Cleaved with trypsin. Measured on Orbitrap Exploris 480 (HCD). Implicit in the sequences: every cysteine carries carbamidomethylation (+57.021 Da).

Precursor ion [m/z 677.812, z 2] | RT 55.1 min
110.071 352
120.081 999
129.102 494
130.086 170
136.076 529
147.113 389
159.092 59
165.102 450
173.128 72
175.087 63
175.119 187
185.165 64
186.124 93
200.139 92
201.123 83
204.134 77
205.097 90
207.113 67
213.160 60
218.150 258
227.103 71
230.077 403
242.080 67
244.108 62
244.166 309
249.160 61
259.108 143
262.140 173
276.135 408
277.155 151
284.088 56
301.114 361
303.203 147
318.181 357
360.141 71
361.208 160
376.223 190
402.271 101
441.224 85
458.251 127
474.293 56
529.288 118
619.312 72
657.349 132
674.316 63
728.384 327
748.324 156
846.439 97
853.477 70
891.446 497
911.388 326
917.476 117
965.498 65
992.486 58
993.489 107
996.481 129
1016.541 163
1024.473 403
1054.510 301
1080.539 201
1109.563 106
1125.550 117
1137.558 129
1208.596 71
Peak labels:
175.119: y1
458.251: y3
529.288: y4
657.349: y5
728.384: y6
891.446: y7
1054.510: y8
1125.550: y9
230.077: b2
301.114: b3
441.224: y3-NH3
284.088: b3-NH3
136.076: imm. Y
159.092: imm. W
Candidate: NDAYYAQAPWR - 99%
Monoisotopic mass: 1353.6102 Da
Explained intensity: 27%
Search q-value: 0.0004
Stretches of unproven order: N1-D2, P9-W10